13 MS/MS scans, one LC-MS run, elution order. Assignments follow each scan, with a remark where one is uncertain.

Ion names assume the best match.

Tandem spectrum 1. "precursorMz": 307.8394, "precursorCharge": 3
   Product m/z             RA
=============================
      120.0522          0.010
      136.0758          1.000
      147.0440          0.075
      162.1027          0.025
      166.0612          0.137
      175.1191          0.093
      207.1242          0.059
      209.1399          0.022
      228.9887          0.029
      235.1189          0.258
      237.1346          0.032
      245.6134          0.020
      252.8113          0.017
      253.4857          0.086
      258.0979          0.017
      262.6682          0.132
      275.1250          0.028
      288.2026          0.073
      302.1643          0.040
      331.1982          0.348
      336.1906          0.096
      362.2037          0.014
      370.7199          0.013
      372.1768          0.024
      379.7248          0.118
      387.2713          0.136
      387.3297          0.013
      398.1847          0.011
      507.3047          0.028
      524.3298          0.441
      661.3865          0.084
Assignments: 175.1191 is y1 | 288.2026 is y2 | 387.2713 is y3 | 524.3298 is y4 | 262.6682 is y4^2 | 661.3865 is y5 | 331.1982 is y5^2 | 379.7248 is y6^2 | 253.4857 is y6^3 | 398.1847 is b3 | 507.3047 is y4-NH3 | 302.1643 is precursor-NH3^3 | 207.1242 is internal PH-CO | 209.1399 is internal HV-CO | 235.1189 is internal PH | 237.1346 is internal HV | 275.1250 is internal HH | 372.1768 is internal PHH | 136.0758 is imm(Y)
Candidates, best first:
* YPHHVIR	0.80
* YPHHVLR	0.20
These differ only by I and L, which have the same mass.

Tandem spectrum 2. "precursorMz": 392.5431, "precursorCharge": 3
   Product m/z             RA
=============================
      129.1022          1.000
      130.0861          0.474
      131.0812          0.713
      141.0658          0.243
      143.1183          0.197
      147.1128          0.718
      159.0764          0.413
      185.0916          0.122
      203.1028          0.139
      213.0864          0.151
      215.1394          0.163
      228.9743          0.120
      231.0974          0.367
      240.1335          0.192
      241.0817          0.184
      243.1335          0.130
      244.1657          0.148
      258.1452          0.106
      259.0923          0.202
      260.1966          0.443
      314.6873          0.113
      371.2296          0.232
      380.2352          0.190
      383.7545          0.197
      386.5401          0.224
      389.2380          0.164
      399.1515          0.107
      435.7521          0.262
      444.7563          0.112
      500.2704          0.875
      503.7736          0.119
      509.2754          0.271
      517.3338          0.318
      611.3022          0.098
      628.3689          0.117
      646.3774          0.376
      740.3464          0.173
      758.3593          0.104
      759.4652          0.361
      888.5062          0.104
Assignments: 147.1128 is y1 | 260.1966 is y2 | 389.2380 is y3 | 517.3338 is y4 | 646.3774 is y5 | 759.4652 is y6 | 380.2352 is y6^2 | 888.5062 is y7 | 444.7563 is y7^2 | 509.2754 is y8^2 | 159.0764 is b2 | 129.1022 is y1-H2O | 130.0861 is y1-NH3 | 371.2296 is y3-H2O | 628.3689 is y5-H2O | 314.6873 is y5-H2O^2 | 435.7521 is y7-H2O^2 | 500.2704 is y8-H2O^2 | 141.0658 is b2-H2O | 399.1515 is b4-H2O | 131.0812 is a2 | 386.5401 is precursor-H2O^3 | 203.1028 is internal TE-CO | 213.0864 is internal TE-H2O | 215.1394 is internal EL-CO | 231.0974 is internal TE | 240.1335 is internal EK-H2O | 241.0817 is internal EE-H2O | 243.1335 is internal EL | 258.1452 is internal EK | 259.0923 is internal EE
Candidates, best first:
* GTEELEKELK	0.99
Formula: C50H86N12O20
Backbone bonds with an ion: 8 of 9
Residues the ladder does not order: G1-T2

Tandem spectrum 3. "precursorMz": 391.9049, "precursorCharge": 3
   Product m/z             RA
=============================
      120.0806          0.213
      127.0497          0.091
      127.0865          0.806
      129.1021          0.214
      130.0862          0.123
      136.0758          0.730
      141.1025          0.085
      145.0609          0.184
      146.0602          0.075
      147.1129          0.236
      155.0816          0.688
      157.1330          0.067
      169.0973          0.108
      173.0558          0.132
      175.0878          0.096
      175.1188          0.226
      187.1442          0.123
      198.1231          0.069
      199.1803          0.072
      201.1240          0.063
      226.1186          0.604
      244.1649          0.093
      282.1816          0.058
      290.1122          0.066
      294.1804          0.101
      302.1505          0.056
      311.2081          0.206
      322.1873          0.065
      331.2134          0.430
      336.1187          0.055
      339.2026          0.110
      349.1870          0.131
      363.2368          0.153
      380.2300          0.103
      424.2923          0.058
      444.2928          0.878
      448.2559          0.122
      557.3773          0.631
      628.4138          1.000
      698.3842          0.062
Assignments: 175.1188 is y1 | 380.2300 is y6^2 | 187.1442 is a2 | 136.0758 is imm(Y)
Candidates, best first:
* TLLSPYKVPR	0.60
* none of these	0.40

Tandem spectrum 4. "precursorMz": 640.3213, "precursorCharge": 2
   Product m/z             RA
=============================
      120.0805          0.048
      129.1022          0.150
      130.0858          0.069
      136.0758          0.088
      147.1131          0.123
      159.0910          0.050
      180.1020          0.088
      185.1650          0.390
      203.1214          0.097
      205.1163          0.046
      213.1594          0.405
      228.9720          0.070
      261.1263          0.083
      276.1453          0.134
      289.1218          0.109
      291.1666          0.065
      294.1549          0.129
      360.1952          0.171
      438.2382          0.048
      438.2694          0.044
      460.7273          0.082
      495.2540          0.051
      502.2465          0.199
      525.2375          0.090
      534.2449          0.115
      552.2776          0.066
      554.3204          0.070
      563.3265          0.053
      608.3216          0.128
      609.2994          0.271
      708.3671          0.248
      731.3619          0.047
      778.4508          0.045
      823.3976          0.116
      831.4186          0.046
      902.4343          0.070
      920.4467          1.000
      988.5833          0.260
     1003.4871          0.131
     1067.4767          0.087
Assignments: 147.1131 is y1 | 291.1666 is y3 | 438.2382 is y4 | 495.2540 is y5 | 552.2776 is y6 | 609.2994 is y7 | 708.3671 is y8 | 823.3976 is y9 | 920.4467 is y10 | 460.7273 is y10^2 | 1067.4767 is y11 | 534.2449 is y11^2 | 213.1594 is b2 | 360.1952 is b3 | 129.1022 is y1-H2O | 130.0858 is y1-NH3 | 902.4343 is y10-H2O | 1003.4871 is y11-CH4SO | 502.2465 is y11-CH4SO^2 | 525.2375 is y11-H2O^2 | 185.1650 is a2 | 608.3216 is precursor-CH4SO^2 | 261.1263 is internal IM[Oxidation] | 120.0805 is imm(F)
Candidates, best first:
* VIM[Oxidation]PDVGGGFGSK	0.99
Formula: C56H90N14O18S
Backbone bonds with an ion: 10 of 12
Residues the ladder does not order: V1-I2, G11-S12

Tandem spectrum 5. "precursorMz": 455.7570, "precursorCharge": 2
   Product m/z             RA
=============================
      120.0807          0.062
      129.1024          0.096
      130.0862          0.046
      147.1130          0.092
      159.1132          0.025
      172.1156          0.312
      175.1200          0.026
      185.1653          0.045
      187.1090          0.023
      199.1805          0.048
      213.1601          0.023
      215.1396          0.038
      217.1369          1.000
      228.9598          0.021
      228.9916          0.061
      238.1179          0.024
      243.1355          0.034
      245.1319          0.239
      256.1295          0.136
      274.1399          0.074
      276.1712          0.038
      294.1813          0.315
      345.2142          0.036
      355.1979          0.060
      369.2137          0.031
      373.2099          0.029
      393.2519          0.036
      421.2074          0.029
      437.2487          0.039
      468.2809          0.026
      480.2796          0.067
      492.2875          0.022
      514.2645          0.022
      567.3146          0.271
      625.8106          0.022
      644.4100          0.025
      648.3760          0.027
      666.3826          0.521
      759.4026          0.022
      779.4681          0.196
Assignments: 147.1130 is y1 | 294.1813 is y2 | 393.2519 is y3 | 480.2796 is y4 | 567.3146 is y5 | 666.3826 is y6 | 779.4681 is y7 | 245.1319 is b2 | 129.1024 is y1-H2O | 130.0862 is y1-NH3 | 276.1712 is y2-H2O | 648.3760 is y6-H2O | 217.1369 is a2 | 159.1132 is internal VS-CO | 185.1653 is internal LV-CO | 187.1090 is internal VS | 213.1601 is internal LV | 256.1295 is internal VSS-H2O | 274.1399 is internal VSS | 373.2099 is internal VSSV | 421.2074 is internal SSVF | 120.0807 is imm(F)
Candidates, best first:
* MLVSSVFK	0.99
Formula: C42H71N9O11S
Backbone bonds with an ion: 7 of 7
Residues the ladder does not order: none

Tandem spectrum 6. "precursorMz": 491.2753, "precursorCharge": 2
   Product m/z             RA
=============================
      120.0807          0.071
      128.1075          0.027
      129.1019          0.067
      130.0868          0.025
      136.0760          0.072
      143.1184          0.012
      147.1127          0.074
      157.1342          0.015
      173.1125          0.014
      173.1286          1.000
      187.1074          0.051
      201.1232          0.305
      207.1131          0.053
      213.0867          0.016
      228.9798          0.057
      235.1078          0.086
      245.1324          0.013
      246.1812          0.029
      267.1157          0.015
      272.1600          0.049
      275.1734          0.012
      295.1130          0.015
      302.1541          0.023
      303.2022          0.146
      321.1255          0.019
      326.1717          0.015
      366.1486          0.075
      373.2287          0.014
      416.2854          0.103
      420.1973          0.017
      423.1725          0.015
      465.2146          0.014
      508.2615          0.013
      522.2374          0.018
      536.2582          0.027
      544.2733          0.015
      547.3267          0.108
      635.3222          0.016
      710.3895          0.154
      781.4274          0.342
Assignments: 147.1127 is y1 | 246.1812 is y2 | 303.2022 is y3 | 416.2854 is y4 | 547.3267 is y5 | 710.3895 is y6 | 781.4274 is y7 | 201.1232 is b2 | 272.1600 is b3 | 129.1019 is y1-H2O | 130.0868 is y1-NH3 | 173.1286 is a2 | 207.1131 is internal AY-CO | 235.1078 is internal AY | 245.1324 is internal MI | 267.1157 is internal YM-CO | 295.1130 is internal YM | 302.1541 is internal MIG | 366.1486 is internal AYM | 465.2146 is internal YMIG | 136.0760 is imm(Y)
Candidates, best first:
* SLAYMIGVK	0.99
Formula: C45H76N10O12S
Backbone bonds with an ion: 7 of 8
Residues the ladder does not order: S1-L2

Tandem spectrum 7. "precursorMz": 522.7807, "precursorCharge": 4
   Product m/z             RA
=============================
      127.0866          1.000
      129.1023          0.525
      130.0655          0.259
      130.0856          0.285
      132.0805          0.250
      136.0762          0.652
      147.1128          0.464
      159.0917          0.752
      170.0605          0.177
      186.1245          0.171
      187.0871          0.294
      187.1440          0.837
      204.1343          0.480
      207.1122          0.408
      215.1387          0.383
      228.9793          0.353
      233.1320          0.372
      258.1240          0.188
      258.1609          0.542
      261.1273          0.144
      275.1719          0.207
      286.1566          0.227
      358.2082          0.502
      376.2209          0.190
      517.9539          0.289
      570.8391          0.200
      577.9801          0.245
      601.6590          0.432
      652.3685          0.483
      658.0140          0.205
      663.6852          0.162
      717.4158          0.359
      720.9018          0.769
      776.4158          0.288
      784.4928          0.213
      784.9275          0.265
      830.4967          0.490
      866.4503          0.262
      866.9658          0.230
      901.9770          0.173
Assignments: 147.1128 is y1 | 204.1343 is y2 | 275.1719 is y3 | 376.2209 is y4 | 717.4158 is y7 | 570.8391 is y11^2 | 652.3685 is y12^2 | 720.9018 is y13^2 | 784.9275 is y14^2 | 866.4503 is y15^2 | 577.9801 is y15^3 | 901.9770 is y16^2 | 601.6590 is y16^3 | 663.6852 is y17^3 | 286.1566 is b2 | 129.1023 is y1-H2O | 130.0856 is y1-NH3 | 186.1245 is y2-H2O | 358.2082 is y4-H2O | 776.4158 is y14-NH3^2 | 258.1609 is a2 | 187.1440 is internal LT-CO | 215.1387 is internal LT | 258.1240 is internal WA | 136.0762 is imm(Y) | 159.0917 is imm(W)
Candidates, best first:
* VWAYQHYGIRPDILTAGK	0.99
Formula: C98H146N26O25
Backbone bonds with an ion: 12 of 17
Residues the ladder does not order: G8-P11, D12-L14

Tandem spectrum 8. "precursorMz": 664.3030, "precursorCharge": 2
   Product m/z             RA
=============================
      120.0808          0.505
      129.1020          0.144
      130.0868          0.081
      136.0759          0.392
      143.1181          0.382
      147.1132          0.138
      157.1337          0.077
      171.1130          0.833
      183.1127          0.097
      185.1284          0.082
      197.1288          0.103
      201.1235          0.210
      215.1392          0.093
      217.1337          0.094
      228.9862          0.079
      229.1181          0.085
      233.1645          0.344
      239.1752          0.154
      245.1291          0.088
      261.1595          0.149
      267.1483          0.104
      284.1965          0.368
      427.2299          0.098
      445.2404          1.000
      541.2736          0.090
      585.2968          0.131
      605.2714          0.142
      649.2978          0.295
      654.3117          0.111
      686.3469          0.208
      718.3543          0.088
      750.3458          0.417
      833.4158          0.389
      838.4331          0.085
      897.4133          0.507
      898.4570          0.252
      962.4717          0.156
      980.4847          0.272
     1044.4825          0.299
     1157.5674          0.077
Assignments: 605.2714 is y5 | 718.3543 is y6 | 962.4717 is y8 | 541.2736 is y5-CH4SO | 120.0808 is imm(F) | 136.0759 is imm(Y)
Candidates, best first:
* DSYPFLGPEM[Oxidation]R	0.90
Formula: C59H86N14O19S
Backbone bonds with an ion: 3 of 10
Residues the ladder does not order: D1-Y3, P4-F5, G7-R11

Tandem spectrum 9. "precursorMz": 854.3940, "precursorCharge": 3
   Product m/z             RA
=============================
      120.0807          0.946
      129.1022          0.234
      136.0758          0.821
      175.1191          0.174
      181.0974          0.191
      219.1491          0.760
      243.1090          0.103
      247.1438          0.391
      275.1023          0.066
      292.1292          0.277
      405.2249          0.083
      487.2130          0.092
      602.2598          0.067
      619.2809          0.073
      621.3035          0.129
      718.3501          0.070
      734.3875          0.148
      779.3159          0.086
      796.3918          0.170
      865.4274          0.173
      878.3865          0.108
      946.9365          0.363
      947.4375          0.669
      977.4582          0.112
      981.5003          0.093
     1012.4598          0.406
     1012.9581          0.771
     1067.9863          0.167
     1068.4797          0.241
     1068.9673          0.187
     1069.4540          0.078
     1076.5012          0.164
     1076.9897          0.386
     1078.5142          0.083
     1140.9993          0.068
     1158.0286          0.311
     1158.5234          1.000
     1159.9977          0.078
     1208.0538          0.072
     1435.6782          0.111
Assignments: 175.1191 is y1 | 405.2249 is y3 | 621.3035 is y5 | 734.3875 is y6 | 865.4274 is y7 | 1435.6782 is y12 | 796.3918 is y13^2 | 946.9365 is y16^2 | 1012.4598 is y17^2 | 1158.0286 is y19^2 | 247.1438 is b2 | 219.1491 is a2 | 292.1292 is internal YQ | 120.0807 is imm(F) | 136.0758 is imm(Y) | 947.4375 is y16^2+i | 1012.9581 is y17^2+i
Candidates, best first:
* FVYQMGEDRPMENVMLSEVMR	0.99
Formula: C109H173N29O34S4
Backbone bonds with an ion: 10 of 20
Residues the ladder does not order: F1-V2, Y3-Q4, G6-D8, P10-V14, S17-E18, V19-M20

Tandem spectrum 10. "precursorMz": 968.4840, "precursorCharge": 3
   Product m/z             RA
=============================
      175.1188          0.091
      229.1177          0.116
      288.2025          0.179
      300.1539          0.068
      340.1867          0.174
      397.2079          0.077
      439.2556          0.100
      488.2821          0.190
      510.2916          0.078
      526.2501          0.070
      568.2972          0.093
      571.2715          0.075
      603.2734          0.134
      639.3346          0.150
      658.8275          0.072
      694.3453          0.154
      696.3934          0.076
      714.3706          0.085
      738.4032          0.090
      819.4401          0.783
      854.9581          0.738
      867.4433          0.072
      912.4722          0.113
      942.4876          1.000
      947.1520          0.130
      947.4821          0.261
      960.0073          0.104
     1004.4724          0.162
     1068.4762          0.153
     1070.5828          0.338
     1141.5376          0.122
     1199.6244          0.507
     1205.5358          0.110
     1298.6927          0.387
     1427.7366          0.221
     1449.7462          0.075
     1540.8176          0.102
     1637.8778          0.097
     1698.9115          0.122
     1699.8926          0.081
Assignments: 175.1188 is y1 | 1068.4762 is y9 | 1205.5358 is y10 | 603.2734 is y10^2 | 658.8275 is b12^2 | 694.3453 is b13^2 | 1698.9115 is b16 | 1004.4724 is y9-CH4SO | 1141.5376 is y10-CH4SO | 571.2715 is y10-CH4SO^2 | 947.1520 is precursor-CH4SO^3 | 947.4821 is precursor-CH4SO^3+i
Candidates, best first:
* SGVILDDRAPYEAVLVHGFM[Oxidation]LDEQGR	0.60
* none of these	0.40

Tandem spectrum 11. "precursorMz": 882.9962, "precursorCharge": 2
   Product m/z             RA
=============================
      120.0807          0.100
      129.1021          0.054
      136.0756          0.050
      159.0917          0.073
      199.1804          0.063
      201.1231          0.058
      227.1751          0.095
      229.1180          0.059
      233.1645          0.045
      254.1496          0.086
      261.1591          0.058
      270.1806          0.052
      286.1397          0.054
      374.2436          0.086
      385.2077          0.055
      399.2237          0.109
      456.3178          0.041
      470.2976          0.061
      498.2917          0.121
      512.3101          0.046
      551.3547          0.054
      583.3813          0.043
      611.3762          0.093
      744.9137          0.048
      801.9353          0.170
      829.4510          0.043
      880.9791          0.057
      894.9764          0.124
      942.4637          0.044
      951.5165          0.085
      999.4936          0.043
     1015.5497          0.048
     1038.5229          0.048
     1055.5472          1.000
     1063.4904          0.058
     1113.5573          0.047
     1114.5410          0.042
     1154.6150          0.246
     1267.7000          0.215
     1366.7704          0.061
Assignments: 829.4510 is y7 | 1055.5472 is y9 | 1154.6150 is y10 | 1267.7000 is y11 | 1366.7704 is y12 | 270.1806 is b3 | 399.2237 is b4 | 498.2917 is b5 | 611.3762 is b6 | 1038.5229 is y9-NH3 | 470.2976 is a5 | 583.3813 is a6 | 201.1231 is internal VE-CO | 229.1180 is internal VE | 286.1397 is internal GVE | 385.2077 is internal GVEV
Candidates, best first:
* LGVEVLVPENGQEIRL	0.90
Formula: C78H133N21O25
Backbone bonds with an ion: 6 of 15
Residues the ladder does not order: L1-V3, P8-E9, N10-L16

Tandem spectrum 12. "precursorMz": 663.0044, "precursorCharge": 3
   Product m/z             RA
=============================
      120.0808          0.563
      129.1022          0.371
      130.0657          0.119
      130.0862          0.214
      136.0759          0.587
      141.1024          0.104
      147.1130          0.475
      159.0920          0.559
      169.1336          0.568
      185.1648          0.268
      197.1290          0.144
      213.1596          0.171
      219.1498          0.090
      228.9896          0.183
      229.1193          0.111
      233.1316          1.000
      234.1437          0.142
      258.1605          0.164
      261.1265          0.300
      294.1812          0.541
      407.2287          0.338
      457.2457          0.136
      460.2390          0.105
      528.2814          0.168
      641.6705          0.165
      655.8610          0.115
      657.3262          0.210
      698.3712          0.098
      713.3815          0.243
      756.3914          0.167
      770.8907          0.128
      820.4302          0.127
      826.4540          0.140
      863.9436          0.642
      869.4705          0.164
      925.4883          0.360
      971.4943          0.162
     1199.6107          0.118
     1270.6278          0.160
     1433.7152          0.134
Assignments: 147.1130 is y1 | 294.1812 is y2 | 457.2457 is y3 | 528.2814 is y4 | 657.3262 is y5 | 756.3914 is y6 | 869.4705 is y7 | 655.8610 is y10^2 | 713.3815 is y11^2 | 770.8907 is y12^2 | 820.4302 is y13^2 | 863.9436 is y14^2 | 261.1265 is b2 | 129.1022 is y1-H2O | 130.0862 is y1-NH3 | 197.1290 is b2-CH4SO | 233.1316 is a2 | 641.6705 is precursor-CH4SO^3 | 185.1648 is internal VI-CO | 213.1596 is internal VI | 229.1193 is internal VE | 120.0808 is imm(F) | 136.0759 is imm(Y) | 159.0920 is imm(W)
Candidates, best first:
* M[Oxidation]LSVDDRWVIVEAYFK	0.99
Formula: C92H139N21O26S
Backbone bonds with an ion: 12 of 15
Residues the ladder does not order: M1-L2, R7-V9

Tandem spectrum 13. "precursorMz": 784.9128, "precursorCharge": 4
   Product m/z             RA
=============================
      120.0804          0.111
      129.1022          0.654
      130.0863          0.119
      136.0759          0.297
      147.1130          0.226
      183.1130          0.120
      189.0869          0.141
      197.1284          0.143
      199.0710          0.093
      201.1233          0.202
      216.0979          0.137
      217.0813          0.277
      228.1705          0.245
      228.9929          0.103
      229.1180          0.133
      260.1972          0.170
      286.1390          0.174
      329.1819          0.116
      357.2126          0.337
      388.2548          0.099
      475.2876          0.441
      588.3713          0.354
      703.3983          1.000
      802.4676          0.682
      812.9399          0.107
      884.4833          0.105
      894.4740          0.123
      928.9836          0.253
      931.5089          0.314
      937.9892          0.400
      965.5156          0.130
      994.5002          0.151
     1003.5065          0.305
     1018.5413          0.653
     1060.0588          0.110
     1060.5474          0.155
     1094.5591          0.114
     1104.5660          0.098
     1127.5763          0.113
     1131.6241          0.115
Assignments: 147.1130 is y1 | 260.1972 is y2 | 388.2548 is y3 | 475.2876 is y4 | 588.3713 is y5 | 703.3983 is y6 | 802.4676 is y7 | 931.5089 is y8 | 1018.5413 is y9 | 1131.6241 is y10 | 228.1705 is b2 | 357.2126 is b3 | 884.4833 is b8 | 1127.5763 is b10 | 812.9399 is b14^2 | 894.4740 is b15^2 | 937.9892 is b16^2 | 1003.5065 is b17^2 | 1060.0588 is b18^2 | 129.1022 is y1-H2O | 130.0863 is y1-NH3 | 928.9836 is b16-H2O^2 | 994.5002 is b17-H2O^2 | 1094.5591 is b19-H2O^2 | 183.1130 is internal TV-H2O | 189.0869 is internal SE-CO | 197.1284 is internal PV | 199.0710 is internal SE-H2O | 201.1233 is internal TV | 216.0979 is internal SQ | 217.0813 is internal SE | 229.1180 is internal DL | 329.1819 is internal TVQ | 136.0759 is imm(Y)
Candidates, best first:
* VKEPVMTVQDLDRLYSMLSEVDLSQIK	0.99
Formula: C137H230N34O45S2
Backbone bonds with an ion: 17 of 26
Residues the ladder does not order: V1-K2, P4-V8, Q9-D10, L11-L14

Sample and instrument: The sample: organism: Metallosphaera javensis and Candidatus Micrarchaeota ARM-1; material: whole cells; treatment: co-culture with symbiont ARM-1. Protease for the digest: trypsin. The spectra come from Orbitrap Exploris 480, and fragmentation was by HCD.